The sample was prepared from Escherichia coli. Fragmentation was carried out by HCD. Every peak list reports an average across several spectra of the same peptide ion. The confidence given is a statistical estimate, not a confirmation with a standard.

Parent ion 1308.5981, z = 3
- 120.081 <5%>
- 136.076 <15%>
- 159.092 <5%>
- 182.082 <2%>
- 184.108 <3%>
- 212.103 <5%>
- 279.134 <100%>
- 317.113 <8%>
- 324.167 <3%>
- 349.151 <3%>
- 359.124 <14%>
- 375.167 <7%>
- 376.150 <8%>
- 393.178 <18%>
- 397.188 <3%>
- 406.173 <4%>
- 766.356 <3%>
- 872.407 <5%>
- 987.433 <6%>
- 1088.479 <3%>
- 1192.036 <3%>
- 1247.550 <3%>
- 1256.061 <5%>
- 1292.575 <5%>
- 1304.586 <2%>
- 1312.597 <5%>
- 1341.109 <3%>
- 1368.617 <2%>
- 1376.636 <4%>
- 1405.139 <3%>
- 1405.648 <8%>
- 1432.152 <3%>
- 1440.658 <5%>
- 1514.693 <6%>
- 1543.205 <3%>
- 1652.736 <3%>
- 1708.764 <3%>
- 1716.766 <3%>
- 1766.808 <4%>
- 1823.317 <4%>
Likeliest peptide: LGWSQYHDTGFINNNGPTHENQLGAGAFGGYQVNPY
Conf.: 0.90
Modified residues: none; Chemical formula: C176H243N49O55; Share of listed intensity explained: 84%; Bond coverage: 17 of 35; Protein match: Outer membrane protein A (ompA, P0A910); Residues: 34-69; Organism: Escherichia coli; Stretches of unproven order: L1-H7, G10-F11, N13-N21, F28-Y31
What each peak is: 120.081 -> Imm-F, 136.076 -> Imm-Y, 159.092 -> Imm-W, 182.082 -> y1, 184.108 -> int(NP-CO), 212.103 -> int(NP), 279.134 -> y2, 349.151 -> int(GYQ), 375.167 -> y3-H2O, 376.150 -> y3-NH3, 393.178 -> y3, 406.173 -> int(GGYQ), 872.407 -> b7, 987.433 -> b8, 1088.479 -> b9, 1192.036 -> b21++, 1247.550 -> b22-NH3++, 1256.061 -> b22++, 1292.575 -> b11, 1312.597 -> b23++, 1341.109 -> b24++, 1376.636 -> b25++, 1405.139 -> b26++, 1405.648 -> b12, 1432.152 -> b27-NH3++, 1440.658 -> b27++, 1652.736 -> b31++, 1716.766 -> b32++, 1766.808 -> y17-H2O, 1823.317 -> b34++